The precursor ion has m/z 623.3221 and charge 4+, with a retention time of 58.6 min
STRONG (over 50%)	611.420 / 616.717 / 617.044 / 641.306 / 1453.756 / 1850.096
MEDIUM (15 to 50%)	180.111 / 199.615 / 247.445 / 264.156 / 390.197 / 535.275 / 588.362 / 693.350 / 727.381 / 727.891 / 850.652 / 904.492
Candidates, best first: {"NFEHLIPDAPELIHDFLVNEK": 0.60}
Assignments:
390.197	y3
1453.756	y12
727.381	y12²⁺
641.306	b5

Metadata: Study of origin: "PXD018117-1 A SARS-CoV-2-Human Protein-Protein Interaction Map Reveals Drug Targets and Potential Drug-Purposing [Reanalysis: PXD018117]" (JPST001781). Tagged SARS-CoV-2 proteins expressed in human cells, affinity purified with interacting host proteins, digested and analysed by LC-MS/MS on a Q Exactive Plus; results processed with MaxQuant. Proteolysis: trypsin. Mass spectrometer: Q Exactive Plus.